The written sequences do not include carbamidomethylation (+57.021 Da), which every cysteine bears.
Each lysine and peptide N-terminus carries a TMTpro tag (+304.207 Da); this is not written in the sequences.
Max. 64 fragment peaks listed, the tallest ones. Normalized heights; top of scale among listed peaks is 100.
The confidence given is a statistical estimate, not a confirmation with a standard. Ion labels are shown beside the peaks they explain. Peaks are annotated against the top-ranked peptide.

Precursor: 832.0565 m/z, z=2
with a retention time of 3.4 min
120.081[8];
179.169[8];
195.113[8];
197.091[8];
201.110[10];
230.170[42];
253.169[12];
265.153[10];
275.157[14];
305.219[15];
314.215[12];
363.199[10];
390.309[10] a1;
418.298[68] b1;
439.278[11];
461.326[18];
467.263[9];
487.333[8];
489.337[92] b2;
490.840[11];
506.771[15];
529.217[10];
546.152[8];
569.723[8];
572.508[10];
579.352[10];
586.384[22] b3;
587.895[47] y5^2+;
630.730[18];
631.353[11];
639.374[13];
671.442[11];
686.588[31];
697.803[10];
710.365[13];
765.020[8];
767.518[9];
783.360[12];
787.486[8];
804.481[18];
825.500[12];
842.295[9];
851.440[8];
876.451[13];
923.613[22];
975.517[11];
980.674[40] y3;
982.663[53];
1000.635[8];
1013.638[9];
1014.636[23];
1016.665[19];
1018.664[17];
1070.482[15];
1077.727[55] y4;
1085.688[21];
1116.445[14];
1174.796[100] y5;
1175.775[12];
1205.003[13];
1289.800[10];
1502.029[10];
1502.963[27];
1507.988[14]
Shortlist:
* LAPPPKK (80%)

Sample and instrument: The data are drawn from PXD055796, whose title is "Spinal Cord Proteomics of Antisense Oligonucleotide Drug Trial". Sample: Homo sapiens. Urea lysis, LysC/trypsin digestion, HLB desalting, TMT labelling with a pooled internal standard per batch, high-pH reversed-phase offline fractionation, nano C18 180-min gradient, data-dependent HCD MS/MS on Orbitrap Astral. Experimental condition: run type: fraction series; material: spinal cord tissue; extract: high-pH reversed-phase peptide fraction; fraction: 43. Enzymatic digestion was performed using trypsin. MS instrument: Orbitrap Astral | fragmentation: HCD.